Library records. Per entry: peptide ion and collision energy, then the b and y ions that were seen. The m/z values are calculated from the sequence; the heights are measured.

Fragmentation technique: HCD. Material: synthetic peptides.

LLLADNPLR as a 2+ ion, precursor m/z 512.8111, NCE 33
175.119: 7 y1
227.175: 58 b2
340.259: 6 b3
385.256: 10 y3
399.727: 3 y7(2+)
499.299: 32 y4
614.326: 29 y5
685.363: 59 y6
798.447: 100 y7
911.531: 9 y8

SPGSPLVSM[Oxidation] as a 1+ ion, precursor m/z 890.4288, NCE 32
166.053: 18 y1
185.092: 15 b2
242.114: 39 b3
253.085: 44 y2
329.146: 54 b4
352.154: 29 y3
426.198: 15 b5
465.238: 4 y4
539.282: 52 b6
562.291: 100 y5
638.351: 48 b7
649.323: 6 y6
706.344: 1 y7
725.383: 8 b8
803.397: 9 y8

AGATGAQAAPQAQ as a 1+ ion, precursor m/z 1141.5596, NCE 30
147.076: 2 y1
200.103: 5 b3
218.114: 3 y2
301.151: 4 b4
346.172: 4 y3
358.172: 8 b5
429.209: 11 b6
443.225: 100 y4
514.262: 19 y5
557.268: 10 b7
585.299: 2 y6
628.305: 24 b8
699.342: 25 b9
713.358: 2 y7
796.395: 2 b10
924.453: 3 b11
995.490: 3 b12

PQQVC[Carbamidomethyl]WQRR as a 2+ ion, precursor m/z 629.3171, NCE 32
175.119: 84 y1
226.119: 100 b2
331.220: 4 y2
354.177: 63 b3
403.198: 3 y5(2+)
452.732: 5 y6(2+)
453.246: 23 b4
459.279: 4 y3
516.761: 21 y7(2+)
542.261: 9 b8(2+)
580.791: 38 y8(2+)
613.276: 6 b5
645.358: 7 y4
799.356: 3 b6
805.389: 10 y5
904.457: 7 y6
927.414: 3 b7
1032.516: 11 y7
1083.515: 33 b8
1160.574: 2 y8

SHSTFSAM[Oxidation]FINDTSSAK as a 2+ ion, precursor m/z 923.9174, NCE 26
147.113: 8 y1
225.098: 100 b2
305.182: 8 y3
312.130: 35 b3
392.214: 9 y4
493.262: 16 y5
560.246: 18 b5
647.278: 15 b6
718.315: 8 b7
722.332: 31 y7
835.416: 11 y8
865.351: 14 b8
880.401: 11 y16(2+)
982.484: 19 y9
1125.503: 21 b10
1129.519: 19 y10
1200.557: 19 y11
1239.546: 9 b11
1287.589: 36 y12
1434.657: 28 y13
1535.705: 19 y14
1622.737: 46 y15

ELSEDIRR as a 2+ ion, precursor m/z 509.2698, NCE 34
175.119: 92 y1
243.134: 28 b2
280.169: 33 y4(2+)
330.166: 5 b3
331.220: 5 y2
344.690: 10 y5(2+)
388.206: 52 y6(2+)
444.304: 42 y3
444.749: 100 y7(2+)
559.331: 18 y4
574.235: 8 b5
688.374: 8 y5
775.406: 38 y6
843.421: 32 b7

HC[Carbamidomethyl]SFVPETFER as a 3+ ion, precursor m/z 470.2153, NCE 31
175.119: 21 y1
226.119: 2 y3(2+)
266.602: 2 b4(2+)
276.642: 1 y4(2+)
298.097: 43 b2
304.162: 6 y2
385.129: 27 b3
389.690: 51 y6(2+)
451.230: 15 y3
532.197: 68 b4
552.278: 72 y4
631.266: 38 b5
681.320: 52 y5
778.373: 100 y6
857.361: 1 b7